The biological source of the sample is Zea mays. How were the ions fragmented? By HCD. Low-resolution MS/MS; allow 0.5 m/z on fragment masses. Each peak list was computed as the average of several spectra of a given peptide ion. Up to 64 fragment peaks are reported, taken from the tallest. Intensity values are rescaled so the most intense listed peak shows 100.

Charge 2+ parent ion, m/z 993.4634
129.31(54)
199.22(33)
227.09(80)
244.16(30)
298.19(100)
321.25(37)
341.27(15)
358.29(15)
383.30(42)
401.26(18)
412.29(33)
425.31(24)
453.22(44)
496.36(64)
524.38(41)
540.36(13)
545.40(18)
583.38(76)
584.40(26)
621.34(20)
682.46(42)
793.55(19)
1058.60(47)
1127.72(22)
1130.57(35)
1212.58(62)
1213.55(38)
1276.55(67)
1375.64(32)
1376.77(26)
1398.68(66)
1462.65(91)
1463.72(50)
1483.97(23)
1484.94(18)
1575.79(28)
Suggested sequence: APELLSVM[+15.9949]AC[+57.0215]SEVFDSSK - 99%
Modifications: oxidation on M8 and carbamidomethylation on C10 | Molecular formula: C84H136N20O31S2 | Share of listed intensity explained: 54% | Bond coverage: 9 of 17 | Order not fixed by the main ion series: A1-E3, M8-A9, C10-E12, F14-D15, S16-K18
Assignments: b3 (298.19), y13 (1462.65), y5 (583.38), y11 (1276.55), a5 (496.36), y13 13C (1463.72), y9 (1058.60), y6 (682.46), a4 (383.30), b5 (524.38), y3 (321.25), y12 (1375.64), y14 (1575.79), y5 13C (584.40), y12 13C (1376.77), y7-H2O (793.55)